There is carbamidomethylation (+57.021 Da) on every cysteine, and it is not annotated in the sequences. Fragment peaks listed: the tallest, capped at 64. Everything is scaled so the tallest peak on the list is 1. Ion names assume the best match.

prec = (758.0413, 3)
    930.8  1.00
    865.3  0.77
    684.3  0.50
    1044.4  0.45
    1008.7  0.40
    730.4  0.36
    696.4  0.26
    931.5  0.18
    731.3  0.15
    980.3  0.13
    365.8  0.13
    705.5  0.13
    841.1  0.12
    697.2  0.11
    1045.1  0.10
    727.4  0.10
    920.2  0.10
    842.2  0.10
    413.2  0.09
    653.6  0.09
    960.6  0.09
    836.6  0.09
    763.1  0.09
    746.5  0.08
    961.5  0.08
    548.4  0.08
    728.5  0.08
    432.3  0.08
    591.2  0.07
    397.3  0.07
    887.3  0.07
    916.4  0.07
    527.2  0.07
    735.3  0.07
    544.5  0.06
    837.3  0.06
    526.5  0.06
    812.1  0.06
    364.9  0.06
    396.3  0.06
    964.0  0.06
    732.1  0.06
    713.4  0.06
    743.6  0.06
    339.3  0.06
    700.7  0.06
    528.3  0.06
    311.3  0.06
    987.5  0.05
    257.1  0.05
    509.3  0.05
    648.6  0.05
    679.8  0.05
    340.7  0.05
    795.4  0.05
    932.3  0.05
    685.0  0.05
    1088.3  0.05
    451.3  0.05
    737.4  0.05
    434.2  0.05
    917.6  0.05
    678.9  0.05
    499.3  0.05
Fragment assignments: 432.3 = y4, 730.4 = y7 +P(+15.99)GK, 365.8 = y7++, 916.4 = y9 +GE, 987.5 = y10 +A, 836.6 = y17++, 865.3 = y18++ +G, 930.8 = y19++ +M, 980.3 = y20++ +V, 1008.7 = y21++ +G, 1044.4 = y22++ +A, 696.4 = y22+++, 257.1 = b3 +GQA, 413.2 = b5 +GV, 678.9 = b15++, 713.4 = y7-NH3, 705.5 = y15-H2O++, 396.3 = b5-NH3, 527.2 = b6-NH3, 763.1 = y16++ or b17-H2O++, 917.6 = y9 iso1
Possible peptides:
#1 GQAGVMGFPGPKGTAGEP(+15.99)GKAGER | 70%

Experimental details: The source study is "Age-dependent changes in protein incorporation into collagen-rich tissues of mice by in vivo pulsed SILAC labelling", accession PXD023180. Source species: Mus musculus. Male mice were fed a heavy-lysine SILAC diet for 3-week pulses at different ages (weaning to 7 weeks, with or without a 3-week light chase; 12–15 weeks; 42–45 weeks). The study measured new protein incorporation into cartilage, bone, skin and plasma to follow proteome turnover during skeletal growth and ageing. The sample: treatment: pulsed SILAC heavy lysine diet. The peptides come from proteins digested with trypsin. Ion dissociation was performed by CID. Expect fragment mass errors of up to 0.5 m/z.